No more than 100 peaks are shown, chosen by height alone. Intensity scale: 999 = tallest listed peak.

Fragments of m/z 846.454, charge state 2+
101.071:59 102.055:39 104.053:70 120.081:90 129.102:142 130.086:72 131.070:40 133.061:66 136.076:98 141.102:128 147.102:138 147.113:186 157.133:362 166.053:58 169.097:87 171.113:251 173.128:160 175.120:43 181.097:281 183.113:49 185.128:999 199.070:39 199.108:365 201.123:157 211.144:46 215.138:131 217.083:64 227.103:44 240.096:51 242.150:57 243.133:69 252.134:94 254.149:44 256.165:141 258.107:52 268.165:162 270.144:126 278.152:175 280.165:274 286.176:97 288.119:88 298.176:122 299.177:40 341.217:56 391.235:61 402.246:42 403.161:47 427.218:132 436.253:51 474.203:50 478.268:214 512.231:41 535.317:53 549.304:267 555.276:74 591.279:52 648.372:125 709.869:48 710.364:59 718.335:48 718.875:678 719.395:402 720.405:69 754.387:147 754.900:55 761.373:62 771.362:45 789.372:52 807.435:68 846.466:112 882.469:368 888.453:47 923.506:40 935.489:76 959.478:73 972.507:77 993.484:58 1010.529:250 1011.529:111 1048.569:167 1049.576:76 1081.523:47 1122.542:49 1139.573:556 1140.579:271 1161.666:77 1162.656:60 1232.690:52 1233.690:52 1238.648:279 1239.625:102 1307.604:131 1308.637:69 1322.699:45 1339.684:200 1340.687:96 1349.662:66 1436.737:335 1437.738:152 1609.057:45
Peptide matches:
#1 LAAPTVEQYAVASLMK (prob. 99%)
Molecular formula: C76H126N18O23S; Calculated mass: 1690.8964 Da; Bonds covered: 13 of 15; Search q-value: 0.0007; Precursor neutral mass: 1690.893 Da
Peak annotations: 185.128 b2; 718.875 y13^2+; 1139.573 y10; 882.469 y8; 199.108 internal PT; 157.133 a2; 1436.737 y13; 181.097 internal PT-H2O; 1238.648 y11; 280.165 internal PTV-H2O; 1140.579 y10 isotope; 549.304 y5; 171.113 internal AV; 1010.529 y9; 478.268 y4; 1339.684 y12; 147.113 y1; 278.152 y2; 173.128 internal TV-CO; 201.123 internal TV; 1437.738 y13 isotope; 754.387 y14^2+; 129.102 y1-H2O; 256.165 b3; 427.218 internal PTVE; 141.102 internal AP-CO; 270.144 internal APT; 648.372 y6; 298.176 internal PTV; 1011.529 y9 isotope; 136.076 imm. Y; 1340.687 y12 isotope; 252.134 internal APT-H2O; 169.097 internal AP; 555.276 internal PTVEQ; 130.086 y1-NH3; 104.053 imm. M; 391.235 y3; 710.364 y13-NH3^2+; 101.071 imm. Q; 242.150 internal AVA; 535.317 b6-H2O; 258.107 internal EQ; 240.096 internal EQ-H2O; 436.253 b5-H2O; 183.113 internal TV-H2O; 1122.542 y10-NH3; 709.869 y13-H2O^2+; 718.335 internal PTVEQY; 299.177 internal PTV isotope; 102.055 imm. E

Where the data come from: The peptides result from digestion with trypsin. The peptide ions were fragmented by HCD; the mass spectrometer was Q Exactive HF.